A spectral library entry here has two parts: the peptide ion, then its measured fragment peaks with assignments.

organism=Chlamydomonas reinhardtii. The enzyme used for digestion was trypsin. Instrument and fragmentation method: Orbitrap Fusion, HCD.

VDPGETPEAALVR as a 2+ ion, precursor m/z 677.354
• 120.0807,11.2
• 136.0756,4.9
• 150.7773,5.2
• 150.7843,7.6
• 150.7901,4.4
• 150.7974,5.2
• 155.0812,5.1
• 173.4831,50.3
• 175.1188,7.8 = y1
• 185.1645,5.0
• 209.4833,4.5
• 262.0854,5.0
• 284.1238,18.9 = internal-PGE
• 306.7762,4.8
• 367.1599,7.3
• 385.1711,13.4 = internal-PGET
• 388.3241,4.7
• 394.1433,4.9
• 462.2310,5.0
• 463.4304,5.2
• 464.4599,4.5
• 494.7196,4.9
• 512.7762,4.6 = y10-H2O²⁺
• 533.2676,10.5
• 534.2019,4.9
• 561.3012,18.3 = y11-H2O²⁺
• 570.3060,100.0 = y11²⁺
• 579.2599,5.5
• 605.7975,5.6
• 627.8192,4.7 = y12²⁺
• 631.7617,4.7
• 632.3369,26.2
• 644.8371,4.6
• 653.1158,5.0
• 728.2917,4.6
• 731.4041,22.1
• 754.7461,4.4
• 755.4407,62.8 = y7
• 761.2930,4.5
• 772.4310,4.5
• 794.0929,4.6
• 802.4413,12.8
• 812.4625,5.9
• 835.3973,5.2
• 856.4873,24.0 = y8
• 884.3839,4.6
• 889.8073,4.6
• 894.4783,4.7
• 894.7018,4.5
• 916.4860,20.4
• 927.0274,4.5
• 1005.7126,4.7
• 1005.8312,4.5
• 1005.8931,5.8
• 1030.0774,4.6
• 1042.5522,19.8 = y10
• 1118.6711,4.5
• 1139.6042,10.5 = y11
• 1142.5165,7.1
• 1228.8707,4.5
• 1233.1735,4.4
• 1325.6497,4.5
• 1328.0083,4.7
• 1343.6133,4.6
Confidence in the match: confident, 99%

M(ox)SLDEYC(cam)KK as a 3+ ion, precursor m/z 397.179
• 102.0548,8.7 = immonium E
• 126.0912,10.1
• 129.1023,26.3 = y1-H2O
• 130.0861,11.4 = y1-NH3
• 133.0428,9.8 = immonium C(cam)
• 136.0757,33.7 = immonium Y
• 147.1125,14.7 = y1
• 155.1176,18.1
• 173.1280,23.0
• 173.4806,100.0
• 173.4853,26.2
• 181.0968,6.2
• 183.1127,37.1
• 201.1227,7.0
• 207.3213,5.7
• 211.1075,7.6
• 217.0817,12.6
• 245.0768,6.8
• 255.9063,5.9
• 272.1060,9.1
• 275.2073,15.4 = y2
• 280.1290,6.9
• 289.1322,10.5
• 299.6541,6.3 = y4²⁺
• 312.6509,6.0
• 322.4852,6.2
• 324.1015,7.3
• 331.4131,5.8
• 332.8310,8.5
• 340.7719,6.0
• 341.8194,6.7
• 355.1696,25.0 = y5-H2O²⁺
• 364.1753,6.6 = y5²⁺
• 366.1290,6.4
• 375.8459,7.2 = parent-CH4SO³⁺
• 409.2188,5.7
• 411.5780,5.8
• 419.2587,6.0
• 421.6889,35.6 = y6²⁺
• 425.6206,5.8
• 435.2375,31.5 = y3
• 443.2805,6.0
• 444.5751,6.4
• 518.2365,5.7
• 525.0033,6.1
• 526.7393,14.7
• 559.7480,5.8
• 563.4816,5.8
• 587.2643,5.6
• 588.0452,6.0
• 598.3022,15.7 = y4
• 709.3344,7.2 = y5-H2O
• 722.5668,6.0
• 727.3419,12.9 = y5
• 742.1951,5.7
• 772.5657,7.3
• 790.2451,7.0
• 830.4265,5.7
• 842.3693,29.4 = y6
• 908.0339,5.7
• 978.5884,6.5
• 987.7089,6.3
• 1108.8557,6.8
• 1122.4955,5.8
Confidence in the match: confident, 99%

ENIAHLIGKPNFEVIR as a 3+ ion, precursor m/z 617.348
• 110.0713,8.7 = immonium H
• 120.0807,11.1 = immonium F
• 129.1023,12.6
• 136.0756,12.2
• 157.1332,10.4
• 173.1284,7.7
• 173.4798,79.4
• 173.4846,61.7
• 175.1185,10.7 = y1
• 186.1236,22.2 = internal-GK
• 201.1233,8.4
• 209.1030,12.5 = internal-AH
• 212.1028,10.8 = internal-PN
• 223.1552,7.5 = internal-HL-CO
• 226.0818,14.4 = b2-H2O
• 244.0925,32.1 = b2
• 251.1498,12.6 = internal-HL
• 281.4563,7.3
• 296.1965,8.5
• 314.2066,7.7
• 320.8989,7.4
• 322.1873,11.7 = internal-IAH
• 346.2235,9.0
• 357.1765,11.0 = b3
• 395.2648,9.8
• 406.0652,7.8
• 437.7420,29.0 = y7²⁺
• 474.9441,20.3
• 486.7054,7.8
• 516.3141,14.1 = y4
• 547.2624,15.8 = b5-H2O
• 565.2725,7.9 = b5
• 574.3331,11.3 = y15³⁺
• 578.3242,7.5 = y10-NH3²⁺
• 586.8425,27.0 = y10²⁺
• 591.2363,7.8
• 611.3439,79.4 = parent-H2O³⁺
• 611.6779,100.0 = parent-NH3³⁺
• 643.3830,13.1 = y11²⁺
• 660.3472,9.2 = b6-H2O
• 661.3419,7.7
• 663.3815,17.7 = y5
• 678.3560,15.4 = b6
• 711.9140,39.0 = y12²⁺
• 747.4307,13.9 = y13²⁺
• 759.9434,7.6
• 777.4247,24.4 = y6
• 791.4415,14.6 = b7
• 803.9743,9.2 = y14²⁺
• 826.1651,7.8
• 832.9488,7.9
• 866.9821,10.4
• 874.4781,73.2 = y7
• 932.9466,8.0
• 1059.5941,16.9 = y9
• 1160.8374,7.3
• 1172.6766,21.2 = y10
• 1219.4813,9.8
• 1256.9738,7.6
• 1551.3115,8.2
• 1588.8508,7.3
• 1802.5876,7.6
• 1835.3746,7.5
• 1859.3094,7.8
Confidence in the match: confident, 99%